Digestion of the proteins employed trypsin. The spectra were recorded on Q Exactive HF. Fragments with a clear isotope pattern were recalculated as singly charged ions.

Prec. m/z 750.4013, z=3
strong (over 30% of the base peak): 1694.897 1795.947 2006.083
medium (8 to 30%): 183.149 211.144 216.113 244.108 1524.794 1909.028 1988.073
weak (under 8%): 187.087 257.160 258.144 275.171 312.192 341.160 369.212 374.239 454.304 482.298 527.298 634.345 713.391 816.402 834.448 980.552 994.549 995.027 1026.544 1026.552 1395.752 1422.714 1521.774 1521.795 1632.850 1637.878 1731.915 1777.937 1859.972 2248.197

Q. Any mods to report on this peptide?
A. No reportable modification.

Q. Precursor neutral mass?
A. Taking the proton mass 1.00728 off the m/z and then multiplying by 3 gives 2248.182 Da.

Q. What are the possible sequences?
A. GWPLTGIEQMRPGLGGPQVQK
Confidence in the match: firm, 98%

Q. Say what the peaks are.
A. 183.149 (int(PL-CO)), 211.144 (int(PL)), 216.113 (a2), 244.108 (b2), 257.160 (y2-H2O), 258.144 (y2-NH3), 275.171 (y2), 312.192 (int(PLT)), 341.160 (b3), 369.212 (int(PLTG)), 374.239 (y3), 482.298 (int(PLTGI)), 634.345 (y12^2+), 713.391 (y7), 980.552 (y10), 994.549 (y19-H2O^2+), 995.027 (y19-NH3^2+), 1395.752 (y13), 1524.794 (y14), 1637.878 (y15), 1694.897 (y16), 1777.937 (y17-H2O), 1795.947 (y17), 1909.028 (y18), 1988.073 (y19-H2O), 2006.083 (y19)

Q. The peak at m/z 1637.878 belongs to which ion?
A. m/z: 1637.878 | Ion: y15 | Description: the last 15 residues (IEQMRPGLGGPQVQK), charge 1+

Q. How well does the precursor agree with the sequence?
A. By calculation the m/z is 750.4002, which means an error of +1.5 ppm.

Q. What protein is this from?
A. Transcriptional corepressor LEUNIG_HOMOLOG (LUH, O48847), residues 250 to 270 (shared; other genes: 2).

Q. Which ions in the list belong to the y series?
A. y2, y3, y7, y10, y12, y13, y14, y15, y16, y17, y18 and y19.